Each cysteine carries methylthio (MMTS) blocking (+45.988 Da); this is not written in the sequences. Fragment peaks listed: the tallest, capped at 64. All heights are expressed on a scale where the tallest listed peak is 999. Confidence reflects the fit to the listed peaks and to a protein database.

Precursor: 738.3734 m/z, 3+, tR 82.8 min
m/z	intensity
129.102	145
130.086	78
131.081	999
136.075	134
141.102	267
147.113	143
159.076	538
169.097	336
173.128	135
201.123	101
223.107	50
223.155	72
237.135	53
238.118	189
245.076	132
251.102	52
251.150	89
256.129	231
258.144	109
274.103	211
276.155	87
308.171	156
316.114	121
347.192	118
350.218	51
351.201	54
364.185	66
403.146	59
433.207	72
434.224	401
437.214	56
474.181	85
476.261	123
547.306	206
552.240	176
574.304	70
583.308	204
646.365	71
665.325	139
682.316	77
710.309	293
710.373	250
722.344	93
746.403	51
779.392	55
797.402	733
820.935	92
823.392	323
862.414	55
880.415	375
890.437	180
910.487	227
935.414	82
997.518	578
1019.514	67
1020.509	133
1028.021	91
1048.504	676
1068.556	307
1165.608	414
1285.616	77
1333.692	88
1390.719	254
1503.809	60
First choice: SADEAVHIGPAPASLSYLSAEK
Estimated confidence: confident, 99%
Elemental formula: C97H153N25O34
Precursor error: -1.3 ppm
Share of listed intensity explained: 91%
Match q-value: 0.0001
Protein: Methylcrotonoyl-CoA carboxylase subunit alpha, mitochondrial (AXG93_3437s1140, A0A176W0T2)
Location: 119-140
Species: Marchantia polymorpha
Order taken from the database: S1-A2, P10-A11
Ion assignments: 129.102 y_1-H2O | 130.086 y_1-NH3 | 131.081 a_2 | 136.075 Imm-Y | 141.102 internal-PA-CO | 147.113 y_1 | 159.076 b_2 | 169.097 internal-PA | 173.128 internal-SL-CO | 201.123 internal-SL | 223.107 internal-SY-CO | 223.155 internal-HI-CO | 237.135 internal-VH | 238.118 internal-PAS-H2O | 245.076 internal-DE | 251.102 internal-SY | 251.150 internal-HI | 256.129 internal-PAS | 258.144 y_2-H2O | 274.103 b_3 | 276.155 y_2 | 308.171 internal-AVH | 316.114 internal-ADE | 347.192 y_3 | 350.218 internal-VHI | 364.185 internal-LSY | 403.146 b_4 | 434.224 y_4 | 437.214 internal-EAVH | 474.181 b_5 | 547.306 y_5 | 574.304 y_11-H2O++ | 583.308 y_11++ | 682.316 a_7 | 710.309 b_7 | 710.373 y_6 | 779.392 y_7-H2O | 797.402 y_7 | 820.935 y_16++ | 823.392 b_8 | 880.415 b_9 | 910.487 y_8 | 997.518 y_9 | 1019.514 y_20-NH3++ | 1020.509 a_11 | 1028.021 y_20++ | 1048.504 b_11 | 1068.556 y_10 | 1165.608 y_11 | 1285.616 b_14-H2O | 1333.692 y_13 | 1390.719 y_14 | 1503.809 y_15

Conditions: Sample from Marchantia polymorpha. Enzyme: trypsin. Spectra from Orbitrap Exploris 480, fragmentation method HCD.